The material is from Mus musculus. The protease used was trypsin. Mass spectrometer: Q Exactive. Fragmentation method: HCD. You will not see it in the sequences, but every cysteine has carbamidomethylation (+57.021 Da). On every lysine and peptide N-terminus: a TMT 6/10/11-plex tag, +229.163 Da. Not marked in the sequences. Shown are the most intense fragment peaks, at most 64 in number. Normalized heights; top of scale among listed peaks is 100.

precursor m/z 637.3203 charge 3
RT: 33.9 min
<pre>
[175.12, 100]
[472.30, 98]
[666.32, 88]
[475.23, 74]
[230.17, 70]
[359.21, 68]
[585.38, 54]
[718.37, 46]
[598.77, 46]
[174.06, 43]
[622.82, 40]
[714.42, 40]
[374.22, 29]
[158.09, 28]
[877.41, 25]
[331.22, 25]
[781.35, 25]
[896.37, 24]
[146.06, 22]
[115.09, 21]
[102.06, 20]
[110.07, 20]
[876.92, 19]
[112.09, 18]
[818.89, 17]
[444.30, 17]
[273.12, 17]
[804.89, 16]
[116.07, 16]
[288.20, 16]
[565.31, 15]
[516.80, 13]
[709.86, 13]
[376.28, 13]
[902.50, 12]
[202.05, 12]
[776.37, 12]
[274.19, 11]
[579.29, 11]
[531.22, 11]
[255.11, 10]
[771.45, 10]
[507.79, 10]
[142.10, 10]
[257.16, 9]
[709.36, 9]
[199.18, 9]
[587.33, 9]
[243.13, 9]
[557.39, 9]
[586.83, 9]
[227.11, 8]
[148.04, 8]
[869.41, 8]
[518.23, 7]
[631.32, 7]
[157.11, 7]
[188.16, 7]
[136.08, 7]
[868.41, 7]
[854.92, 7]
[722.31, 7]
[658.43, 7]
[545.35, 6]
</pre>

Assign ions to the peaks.
175.12: y1 +R | 274.19: y2 +V | 579.29: y4 +SW[+31.9898] | 666.32: y5 +S | 781.35: y6 +D | 896.37: y7 +D | 598.77: y10++ +GSR | 776.37: y13++ +LIE | 359.21: b1 +E | 472.30: b2 +L | 585.38: b3 +I | 714.42: b4 +E | 771.45: b5 +G | 507.79: b7++ +SR | 565.31: b8++ +D | 622.82: b9++ +D | 709.86: b11++ +SS | 818.89: b12++ +W[+31.9898] | 157.11: y1-H2O | 158.09: y1-NH3 | 257.16: y2-NH3 | 475.23: y3-NH3 | 518.23: y8-NH3++ | 331.22: a1 | 444.30: a2 | 557.39: a3 | 631.32: prec-H2O+++ | 243.13: int(IE) | 102.06: immonium E | 112.09: immonium R-NH3 | 230.17: intact tag

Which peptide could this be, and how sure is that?
ELIEGSRDDSSW[+31.9898]VR (good)

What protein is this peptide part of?
Dystonin (Dst, Q91ZU6), residues 6702 to 6715.

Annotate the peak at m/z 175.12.
The peak at m/z 175.12 comes from y1, that is, the last residue (R), charge 1+.